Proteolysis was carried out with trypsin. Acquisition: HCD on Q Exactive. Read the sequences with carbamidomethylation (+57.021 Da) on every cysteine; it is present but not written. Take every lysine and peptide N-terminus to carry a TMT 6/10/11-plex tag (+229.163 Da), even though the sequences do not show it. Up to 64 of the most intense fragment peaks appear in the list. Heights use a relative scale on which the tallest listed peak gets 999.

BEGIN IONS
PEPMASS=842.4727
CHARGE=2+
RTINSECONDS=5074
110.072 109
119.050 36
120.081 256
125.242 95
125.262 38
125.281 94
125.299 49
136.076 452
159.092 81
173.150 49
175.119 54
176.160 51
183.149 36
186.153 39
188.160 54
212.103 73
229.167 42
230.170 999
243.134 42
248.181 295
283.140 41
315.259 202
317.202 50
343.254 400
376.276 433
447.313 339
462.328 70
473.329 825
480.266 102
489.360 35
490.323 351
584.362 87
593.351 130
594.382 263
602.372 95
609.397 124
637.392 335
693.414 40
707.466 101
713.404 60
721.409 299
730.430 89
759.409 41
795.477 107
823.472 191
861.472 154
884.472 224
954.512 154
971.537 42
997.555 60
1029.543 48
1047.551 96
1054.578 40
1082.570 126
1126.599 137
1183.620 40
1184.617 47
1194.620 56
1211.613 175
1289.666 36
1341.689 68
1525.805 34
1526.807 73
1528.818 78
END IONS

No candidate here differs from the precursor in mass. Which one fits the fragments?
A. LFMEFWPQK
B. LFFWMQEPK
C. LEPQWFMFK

Answer: B
Tally of matched b and y ions: 5 for A, 15 for B and 3 for C.

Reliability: 0.99
Assignments: imm(F) 120.081, imm(W) 159.092, cleaved tag 230.170, a1 315.259, b1 343.254, y1 376.276, a2 462.328, y2 473.329, b2 490.323, y3-H2O 584.362, y3 602.372, a3 609.397, b3 637.392, y4-NH3 713.404, y4 730.430, a4 795.477, b4 823.472, y5 861.472, b5 954.512, y6-H2O 1029.543, y6 1047.551, a6 1054.578, b6 1082.570, a7 1183.620, a7 13C 1184.617, y7 1194.620, b7 1211.613, y8 1341.689